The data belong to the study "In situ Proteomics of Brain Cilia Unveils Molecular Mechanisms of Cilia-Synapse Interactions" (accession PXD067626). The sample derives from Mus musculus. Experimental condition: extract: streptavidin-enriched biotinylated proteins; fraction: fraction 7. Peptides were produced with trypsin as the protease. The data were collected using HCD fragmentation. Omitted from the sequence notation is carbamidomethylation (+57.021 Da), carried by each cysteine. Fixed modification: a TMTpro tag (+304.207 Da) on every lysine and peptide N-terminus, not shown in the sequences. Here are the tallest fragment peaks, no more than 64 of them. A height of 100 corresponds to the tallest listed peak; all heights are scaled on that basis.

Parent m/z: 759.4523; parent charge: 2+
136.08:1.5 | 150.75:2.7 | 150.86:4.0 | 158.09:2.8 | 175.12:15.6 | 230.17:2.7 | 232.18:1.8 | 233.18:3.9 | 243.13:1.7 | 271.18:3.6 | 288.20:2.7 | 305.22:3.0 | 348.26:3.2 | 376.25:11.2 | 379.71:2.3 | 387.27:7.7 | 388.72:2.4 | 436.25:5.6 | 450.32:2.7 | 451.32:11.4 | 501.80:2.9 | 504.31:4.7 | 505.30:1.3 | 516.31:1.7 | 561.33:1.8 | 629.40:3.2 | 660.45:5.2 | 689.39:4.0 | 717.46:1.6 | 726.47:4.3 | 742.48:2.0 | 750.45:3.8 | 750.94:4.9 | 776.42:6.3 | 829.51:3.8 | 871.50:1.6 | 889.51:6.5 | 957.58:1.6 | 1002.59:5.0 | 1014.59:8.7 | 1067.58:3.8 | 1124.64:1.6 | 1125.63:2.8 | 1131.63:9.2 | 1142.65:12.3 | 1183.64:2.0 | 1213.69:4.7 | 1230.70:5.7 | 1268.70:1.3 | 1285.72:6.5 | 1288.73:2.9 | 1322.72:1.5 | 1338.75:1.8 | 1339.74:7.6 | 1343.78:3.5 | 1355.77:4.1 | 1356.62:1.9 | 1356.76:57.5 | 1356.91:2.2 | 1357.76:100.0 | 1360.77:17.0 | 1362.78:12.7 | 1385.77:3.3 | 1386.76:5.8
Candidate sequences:
#1 AQGQSILEVLR - firm
Chemical formula: C60[13C]7H117N17[15N]2O20
Calculated mass: 1516.8898 Da
Cleavages seen: 10 of 10
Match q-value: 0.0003
Organism: Mus musculus
Order not fixed by the main ion series: none
Marked peaks: y1-NH3 = 158.09; y1 = 175.12; y2-NH3 = 271.18; y2 = 288.20; cleaved tag = 305.22; a1 = 348.26; b1 = 376.25; y3 = 387.27; b2 = 504.31; y4 = 516.31; b3 = 561.33; y5 = 629.40; b4 = 689.39; y6 = 742.48; precursor-H2O 2+ = 750.45; precursor-NH3 2+ = 750.94; b5 = 776.42; y7 = 829.51; b6-H2O = 871.50; b6 = 889.51; y8 = 957.58; b7 = 1002.59; y9 = 1014.59; y10-H2O = 1124.64; y10-NH3 = 1125.63; b8 = 1131.63; y10 = 1142.65; b9 = 1230.70; b10 = 1343.78